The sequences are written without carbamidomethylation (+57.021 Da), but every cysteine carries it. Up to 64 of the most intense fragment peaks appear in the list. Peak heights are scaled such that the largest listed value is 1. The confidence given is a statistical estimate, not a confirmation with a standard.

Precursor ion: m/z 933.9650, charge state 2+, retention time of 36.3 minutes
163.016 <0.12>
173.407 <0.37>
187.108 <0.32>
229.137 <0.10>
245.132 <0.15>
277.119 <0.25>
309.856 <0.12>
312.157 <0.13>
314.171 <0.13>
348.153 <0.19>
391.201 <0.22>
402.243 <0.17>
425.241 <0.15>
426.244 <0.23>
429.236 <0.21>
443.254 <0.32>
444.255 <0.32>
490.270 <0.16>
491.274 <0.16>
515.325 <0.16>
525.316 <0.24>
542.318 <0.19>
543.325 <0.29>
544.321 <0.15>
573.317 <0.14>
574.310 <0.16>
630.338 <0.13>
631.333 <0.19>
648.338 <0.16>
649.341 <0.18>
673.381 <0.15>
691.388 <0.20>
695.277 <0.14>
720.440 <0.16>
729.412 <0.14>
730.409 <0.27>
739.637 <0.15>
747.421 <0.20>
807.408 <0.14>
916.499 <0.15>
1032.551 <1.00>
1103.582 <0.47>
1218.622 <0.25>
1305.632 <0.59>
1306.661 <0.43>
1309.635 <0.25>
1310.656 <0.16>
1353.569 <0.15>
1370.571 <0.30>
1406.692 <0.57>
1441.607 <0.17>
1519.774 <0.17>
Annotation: 402.243: y4; 1032.551: y9; 1103.582: y10; 1218.622: y11; 1305.632: y12; 1406.692: y13; 1519.774: y14; 277.119: b2; 348.153: b3
Best hit: EFALTSDAPQLYEGVAR [99%]
Formula: C83H127N21O28; Calculated monoisotopic mass: 1865.9159 Da; Bond coverage: 8 of 16; Species: Ferrimicrobium acidiphilum; Order taken from the database: E1-F2, P9-E13, G14-R17

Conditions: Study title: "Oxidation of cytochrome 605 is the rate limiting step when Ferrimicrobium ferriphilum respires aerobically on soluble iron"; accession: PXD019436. Sample organism: Ferrimicrobium acidiphilum DSM 19497. Sample conditions: strain: DSM 19497; material: cells. The digesting enzyme was trypsin. The measurements used Orbitrap Fusion as the mass spectrometer and HCD for fragmentation.